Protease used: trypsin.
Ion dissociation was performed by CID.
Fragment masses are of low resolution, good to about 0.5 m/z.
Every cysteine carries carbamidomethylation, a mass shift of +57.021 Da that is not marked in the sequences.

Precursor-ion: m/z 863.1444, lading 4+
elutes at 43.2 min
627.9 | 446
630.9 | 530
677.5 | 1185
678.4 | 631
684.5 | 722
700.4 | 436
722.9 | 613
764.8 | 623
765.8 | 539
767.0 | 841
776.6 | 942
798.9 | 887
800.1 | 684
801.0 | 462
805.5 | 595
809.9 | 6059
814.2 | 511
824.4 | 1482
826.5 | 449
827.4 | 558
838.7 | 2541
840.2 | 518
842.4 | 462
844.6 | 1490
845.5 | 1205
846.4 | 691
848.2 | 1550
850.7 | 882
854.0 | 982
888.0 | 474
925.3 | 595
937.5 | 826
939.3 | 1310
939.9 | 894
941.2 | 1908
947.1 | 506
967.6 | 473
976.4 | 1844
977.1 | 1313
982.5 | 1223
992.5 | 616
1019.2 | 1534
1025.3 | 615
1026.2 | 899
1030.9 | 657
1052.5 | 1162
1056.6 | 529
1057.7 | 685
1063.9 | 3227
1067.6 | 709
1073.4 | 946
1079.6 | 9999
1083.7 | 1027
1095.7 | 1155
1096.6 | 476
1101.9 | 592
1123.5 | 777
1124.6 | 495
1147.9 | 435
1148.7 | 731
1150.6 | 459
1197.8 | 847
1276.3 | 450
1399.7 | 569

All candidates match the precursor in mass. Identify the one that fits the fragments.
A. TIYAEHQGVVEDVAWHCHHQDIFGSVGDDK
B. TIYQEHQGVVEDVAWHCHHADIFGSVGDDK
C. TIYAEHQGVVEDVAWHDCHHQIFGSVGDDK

Answer: B

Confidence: almost certain
Annotated peaks: 677.5 [y7], 824.4 [y8 +F], 937.5 [y9 +I], 1052.5 [y10 +D], 1123.5 [y11 +A], 848.2 [y15++], 941.2 [y16++ +W], 976.4 [y17++ +A], 1026.2 [y18++ +V], 1083.7 [y19++ +D], 1197.8 [y21++ +VE], 798.9 [y21+++], 982.5 [y26+++], 1079.6 [y28+++ +YQ], 1056.6 [b9], 1399.7 [b12 +VED], 947.1 [b16++], 1095.7 [b18++ +CH], 1063.9 [b28+++], 776.6 [b19+++ or b14-H2O++], 939.3 [y25+++ or b8-H2O], 678.4 [y7 13C], 1124.6 [y11 13C]